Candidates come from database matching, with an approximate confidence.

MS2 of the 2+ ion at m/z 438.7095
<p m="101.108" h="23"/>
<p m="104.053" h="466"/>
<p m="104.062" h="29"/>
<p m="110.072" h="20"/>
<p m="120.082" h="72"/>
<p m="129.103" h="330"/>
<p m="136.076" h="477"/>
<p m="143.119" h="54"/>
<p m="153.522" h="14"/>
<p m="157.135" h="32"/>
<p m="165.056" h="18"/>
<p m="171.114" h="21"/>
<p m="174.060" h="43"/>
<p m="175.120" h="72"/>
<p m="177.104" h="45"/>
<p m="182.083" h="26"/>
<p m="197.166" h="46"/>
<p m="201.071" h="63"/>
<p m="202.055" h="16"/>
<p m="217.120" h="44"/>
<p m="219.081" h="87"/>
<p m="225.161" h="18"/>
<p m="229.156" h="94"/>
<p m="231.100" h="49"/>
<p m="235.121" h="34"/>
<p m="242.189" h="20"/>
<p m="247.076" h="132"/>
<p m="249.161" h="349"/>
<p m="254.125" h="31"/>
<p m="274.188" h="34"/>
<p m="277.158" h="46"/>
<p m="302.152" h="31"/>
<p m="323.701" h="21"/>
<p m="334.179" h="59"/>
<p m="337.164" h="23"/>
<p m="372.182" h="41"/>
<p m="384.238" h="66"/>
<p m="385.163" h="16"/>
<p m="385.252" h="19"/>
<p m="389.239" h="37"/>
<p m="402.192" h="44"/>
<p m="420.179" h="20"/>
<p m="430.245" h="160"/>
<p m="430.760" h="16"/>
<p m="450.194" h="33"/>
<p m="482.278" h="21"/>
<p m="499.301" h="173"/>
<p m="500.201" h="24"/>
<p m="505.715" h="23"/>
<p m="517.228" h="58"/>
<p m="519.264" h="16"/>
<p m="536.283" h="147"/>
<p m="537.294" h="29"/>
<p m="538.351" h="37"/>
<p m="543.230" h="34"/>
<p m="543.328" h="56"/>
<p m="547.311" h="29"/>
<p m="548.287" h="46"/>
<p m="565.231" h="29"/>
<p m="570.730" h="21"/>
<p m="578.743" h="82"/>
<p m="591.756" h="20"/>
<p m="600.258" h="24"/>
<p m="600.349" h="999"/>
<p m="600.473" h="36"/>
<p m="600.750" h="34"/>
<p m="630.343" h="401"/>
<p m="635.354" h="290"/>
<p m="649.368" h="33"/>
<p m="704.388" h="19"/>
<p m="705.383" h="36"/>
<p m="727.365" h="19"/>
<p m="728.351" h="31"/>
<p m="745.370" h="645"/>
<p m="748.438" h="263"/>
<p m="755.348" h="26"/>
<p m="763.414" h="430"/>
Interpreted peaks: y2 +PL (229.156) | y4 +NR (499.301) | y5 +M (630.343) | y6 +D (745.370) | b2 +MD (247.076) | y4-NH3 (482.278) | y6-H2O (727.365) | y6-NH3 (728.351) | a2 (219.081) | internal MNR (402.192) | Imm-M (104.053)
What it could be:
  MDMNRPL, probability 98%
Molecular formula: C35H61N11O11S2 | Theoretical neutral mass: 875.3993 Da | Explained intensity: 28% | Cleavages seen: 4 of 6 | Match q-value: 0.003 | Source protein: Serine hydroxymethyltransferase (glyA, A0A1M6HMU9) | Cleavage: one end was not made by the enzyme

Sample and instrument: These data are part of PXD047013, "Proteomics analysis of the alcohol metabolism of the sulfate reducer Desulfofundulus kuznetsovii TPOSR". Derived from Desulfofundulus sp. TPOSR. Conditions of this sample: strain: TPOSR (DSM 110707); genome: GCF_011393055.1; material: cells; time: mid-exponential phase. The proteins were cleaved with trypsin. Peptides were fragmented with HCD and the spectra were recorded on Orbitrap Exploris 480.